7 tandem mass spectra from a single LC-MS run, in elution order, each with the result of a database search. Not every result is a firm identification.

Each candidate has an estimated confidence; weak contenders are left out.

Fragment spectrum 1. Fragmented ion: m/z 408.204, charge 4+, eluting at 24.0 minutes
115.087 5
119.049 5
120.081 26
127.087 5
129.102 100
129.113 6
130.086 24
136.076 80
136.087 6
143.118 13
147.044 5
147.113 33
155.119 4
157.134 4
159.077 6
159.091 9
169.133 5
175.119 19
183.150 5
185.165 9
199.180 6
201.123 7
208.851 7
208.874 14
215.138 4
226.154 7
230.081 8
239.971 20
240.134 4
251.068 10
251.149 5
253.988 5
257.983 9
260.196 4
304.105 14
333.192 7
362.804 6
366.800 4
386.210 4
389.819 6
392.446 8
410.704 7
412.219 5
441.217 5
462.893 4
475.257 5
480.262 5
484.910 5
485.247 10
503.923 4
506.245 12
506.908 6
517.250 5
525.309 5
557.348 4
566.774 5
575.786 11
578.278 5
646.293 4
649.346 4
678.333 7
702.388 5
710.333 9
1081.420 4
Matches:
#1 IPKEEYM[Oxidation]DKFWK - 0.85
Elemental formula: C77H112N16O21S; Bonds covered: 7 of 11; Observed mass: 1628.787 Da; Residues the ladder does not order: Y6-K9
Fragment ions:
ion	m/z
y1+	147.11
y2+	333.19
y3+	480.26
y7++	517.25
y9++	646.29
y10++	710.33
y11+++	506.25
b9++	575.79
y1-H2O+	129.10
y1-NH3+	130.09
y7-CH4SO++	485.25
y10-CH4SO++	678.33
b9-H2O++	566.77
a2+	183.15
imm. F	120.08
imm. Y	136.08
imm. W	159.09

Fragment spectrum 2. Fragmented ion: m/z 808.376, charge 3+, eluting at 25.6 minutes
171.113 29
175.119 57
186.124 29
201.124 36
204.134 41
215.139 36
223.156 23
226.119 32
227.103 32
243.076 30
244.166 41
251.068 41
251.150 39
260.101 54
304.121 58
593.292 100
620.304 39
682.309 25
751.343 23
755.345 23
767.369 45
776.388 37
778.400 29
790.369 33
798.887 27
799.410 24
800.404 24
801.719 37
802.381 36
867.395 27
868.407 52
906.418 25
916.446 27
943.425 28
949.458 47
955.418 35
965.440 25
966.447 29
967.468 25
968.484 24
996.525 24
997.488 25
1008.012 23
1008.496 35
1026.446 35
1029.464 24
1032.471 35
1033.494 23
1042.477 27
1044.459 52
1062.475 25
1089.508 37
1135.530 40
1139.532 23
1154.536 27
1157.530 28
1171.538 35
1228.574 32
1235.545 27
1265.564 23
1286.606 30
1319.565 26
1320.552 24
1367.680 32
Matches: unassigned
Observed mass: 2422.106 Da

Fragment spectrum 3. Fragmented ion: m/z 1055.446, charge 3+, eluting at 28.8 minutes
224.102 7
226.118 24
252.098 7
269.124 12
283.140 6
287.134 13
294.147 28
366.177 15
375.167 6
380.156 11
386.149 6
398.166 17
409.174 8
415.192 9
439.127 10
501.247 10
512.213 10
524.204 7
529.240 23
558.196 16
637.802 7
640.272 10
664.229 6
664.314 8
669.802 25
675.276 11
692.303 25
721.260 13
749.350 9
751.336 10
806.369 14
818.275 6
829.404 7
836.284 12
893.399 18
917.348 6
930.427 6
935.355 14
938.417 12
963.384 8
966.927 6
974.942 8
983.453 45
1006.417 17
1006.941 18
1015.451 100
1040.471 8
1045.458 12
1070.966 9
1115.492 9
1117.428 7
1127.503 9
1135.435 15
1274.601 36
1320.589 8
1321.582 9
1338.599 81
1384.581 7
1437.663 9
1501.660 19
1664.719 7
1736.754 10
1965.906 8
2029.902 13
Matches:
#1 DGPQC[Carbamidomethyl]YDVAEPGPNYYPNSFSGPKDDM[Oxidation]K - 0.99
Elemental formula: C137H194N34O49S2; Bonds covered: 19 of 27; Observed mass: 3163.316 Da; Residues the ladder does not order: D1-Q4, A9-E10, P13-N14, P17-N18, P23-K24, M27-K28
Fragment ions:
ion	m/z
y2+	294.15
y3+	409.17
y4+	524.20
y6+	749.35
y7+	806.37
y8+	893.40
y9+	1040.47
y10+	1127.50
y12+	1338.60
y12++	669.80
y13+	1501.66
y13++	751.34
y14+	1664.72
y16++	938.42
y17++	966.93
y18+	2029.90
y18++	1015.45
y20++	1115.49
b4+	398.17
b5+	558.20
b6+	721.26
b7+	836.28
b8+	935.36
b10+	1135.44
y6-H2O++	366.18
y8-CH4SO+	829.40
y12-CH4SO+	1274.60
y12-H2O+	1320.59
y12-NH3+	1321.58
y12-CH4SO++	637.80
y13-CH4SO+	1437.66
y18-CH4SO+	1965.91
y18-CH4SO++	983.45
y18-NH3++	1006.94
y19-H2O++	1070.97
b3-H2O+	252.10
b4-H2O+	380.16
b7-H2O+	818.28
b8-H2O+	917.35
b10-H2O+	1117.43
int PQ	226.12
int GPN	269.12
int GPQ	283.14
int PNY	375.17
int PQC[Carbamidomethyl]	386.15
int C[Carbamidomethyl]YD	439.13
int PGPNY	529.24
int PGPNYY	692.30

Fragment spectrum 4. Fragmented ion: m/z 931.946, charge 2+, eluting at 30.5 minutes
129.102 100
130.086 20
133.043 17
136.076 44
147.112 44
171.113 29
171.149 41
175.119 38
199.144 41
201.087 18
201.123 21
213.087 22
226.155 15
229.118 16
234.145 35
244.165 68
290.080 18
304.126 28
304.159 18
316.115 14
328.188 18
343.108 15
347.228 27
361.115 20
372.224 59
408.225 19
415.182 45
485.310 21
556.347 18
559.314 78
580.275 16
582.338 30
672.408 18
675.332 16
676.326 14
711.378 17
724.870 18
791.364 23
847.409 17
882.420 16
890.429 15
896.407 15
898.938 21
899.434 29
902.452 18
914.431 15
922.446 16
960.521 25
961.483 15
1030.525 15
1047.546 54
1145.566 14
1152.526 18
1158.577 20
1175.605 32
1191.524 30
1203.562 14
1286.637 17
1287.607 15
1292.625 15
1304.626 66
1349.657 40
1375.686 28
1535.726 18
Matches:
#1 VAEDVGFDKDDIPDLSK - 0.90
Elemental formula: C81H127N19O31; Bonds covered: 12 of 16; Observed mass: 1861.877 Da; Residues the ladder does not order: E3-D4, D8-K9, P13-D14
Fragment ions:
ion	m/z
y1+	147.11
y2+	234.15
y3+	347.23
y5+	559.31
y8+	902.45
y10+	1145.57
y11+	1292.63
y12+	1349.66
y12++	675.33
y13++	724.87
y16++	882.42
b2+	171.11
b4+	415.18
b11+	1191.52
y1-H2O+	129.10
y1-NH3+	130.09
int AED	316.12

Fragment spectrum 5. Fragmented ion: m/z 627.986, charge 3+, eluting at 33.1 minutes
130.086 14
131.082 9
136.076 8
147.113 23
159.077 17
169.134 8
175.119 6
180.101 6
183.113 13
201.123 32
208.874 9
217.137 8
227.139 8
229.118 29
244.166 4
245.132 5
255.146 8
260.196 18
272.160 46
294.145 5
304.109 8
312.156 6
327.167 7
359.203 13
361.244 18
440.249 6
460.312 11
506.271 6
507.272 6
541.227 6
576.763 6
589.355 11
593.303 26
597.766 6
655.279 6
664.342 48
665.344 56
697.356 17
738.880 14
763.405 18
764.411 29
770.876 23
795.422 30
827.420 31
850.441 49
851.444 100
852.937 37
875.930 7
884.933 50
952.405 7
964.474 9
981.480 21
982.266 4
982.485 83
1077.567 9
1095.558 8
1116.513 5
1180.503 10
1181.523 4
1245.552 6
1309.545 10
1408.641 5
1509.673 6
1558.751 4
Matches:
#1 IDIM[Oxidation]C[Carbamidomethyl]RPDYIEVTLK - 0.99
Elemental formula: C82H136N20O26S2; Bonds covered: 10 of 14; Observed mass: 1880.936 Da; Residues the ladder does not order: C5-Y9
Fragment ions:
ion	m/z
y1+	147.11
y2+	260.20
y3+	361.24
y4+	460.31
y5+	589.36
y11++	697.36
y12++	770.88
y13++	827.42
y14++	884.93
b2+	229.12
b9+	1180.50
y1-NH3+	130.09
y12-CH4SO++	738.88
y13-CH4SO++	795.42
y14-CH4SO++	852.94
y14-H2O++	875.93
b9-CH4SO+	1116.51
b13-CH4SO+	1558.75
a2+	201.12
imm. Y	136.08
Probably mixed in: SAIMSVASFSPR (2+), giving b2+ 159.08, y1+ 175.12, b3+ 272.16, y3+ 359.20, y4+ 506.27, y5+ 593.30, y6+ 664.34, y7+ 763.41, y8+ 850.44, y9+ 981.48

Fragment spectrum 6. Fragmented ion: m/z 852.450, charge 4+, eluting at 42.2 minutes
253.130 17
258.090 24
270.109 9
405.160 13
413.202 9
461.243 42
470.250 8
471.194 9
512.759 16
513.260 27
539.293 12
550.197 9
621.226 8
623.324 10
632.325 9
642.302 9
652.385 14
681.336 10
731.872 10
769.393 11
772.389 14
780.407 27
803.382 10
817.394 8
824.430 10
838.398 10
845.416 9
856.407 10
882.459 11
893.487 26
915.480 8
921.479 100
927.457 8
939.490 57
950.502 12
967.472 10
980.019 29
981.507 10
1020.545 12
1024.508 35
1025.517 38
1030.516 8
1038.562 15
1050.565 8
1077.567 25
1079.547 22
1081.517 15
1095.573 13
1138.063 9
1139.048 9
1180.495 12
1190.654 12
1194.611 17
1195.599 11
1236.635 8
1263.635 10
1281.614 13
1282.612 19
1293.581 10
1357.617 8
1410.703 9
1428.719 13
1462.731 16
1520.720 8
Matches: no peptide assigned
Observed mass: 3405.771 Da

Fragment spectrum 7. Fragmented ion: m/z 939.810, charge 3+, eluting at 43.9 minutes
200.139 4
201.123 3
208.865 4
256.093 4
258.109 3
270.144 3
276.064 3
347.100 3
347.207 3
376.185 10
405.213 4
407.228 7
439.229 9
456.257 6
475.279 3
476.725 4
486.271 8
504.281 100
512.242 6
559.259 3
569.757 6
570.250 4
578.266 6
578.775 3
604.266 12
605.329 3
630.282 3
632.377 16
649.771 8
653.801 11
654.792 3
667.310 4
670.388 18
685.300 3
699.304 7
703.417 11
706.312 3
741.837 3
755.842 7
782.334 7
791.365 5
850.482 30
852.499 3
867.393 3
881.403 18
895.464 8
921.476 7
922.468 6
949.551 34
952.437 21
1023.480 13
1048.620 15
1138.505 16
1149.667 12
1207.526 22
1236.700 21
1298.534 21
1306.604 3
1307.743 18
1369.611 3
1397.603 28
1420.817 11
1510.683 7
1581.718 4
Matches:
#1 KFEFDDVAADC[Carbamidomethyl]VLASTVVFAKPPYK - 0.99
Elemental formula: C131H197N29O38S; Bonds covered: 19 of 24; Observed mass: 2816.408 Da; Residues the ladder does not order: K1-E3, F4-D5, P23-K25
Fragment ions:
ion	m/z
y3+	407.23
y4+	504.28
y5+	632.38
y6+	703.42
y7+	850.48
y8+	949.55
y8++	475.28
y9+	1048.62
y10+	1149.67
y11+	1236.70
y12+	1307.74
y13+	1420.82
b3+	405.21
b5+	667.31
b6+	782.33
b7+	881.40
b8+	952.44
b8++	476.73
b9+	1023.48
b9++	512.24
b10+	1138.51
b10++	569.76
b11+	1298.53
b11++	649.77
b12+	1397.60
b12++	699.30
b13+	1510.68
b13++	755.84
b14+	1581.72
b14++	791.37
y4-H2O+	486.27
a12+	1369.61
int AK	200.14
int TV	201.12
int AAD	258.11
int DC[Carbamidomethyl]	276.06
int ADC[Carbamidomethyl]	347.10
int FAK	347.21

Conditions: Organism(s): Pocillopora acuta. Digestion protease: trypsin. The spectra come from Q Exactive HF, and fragmentation was by HCD.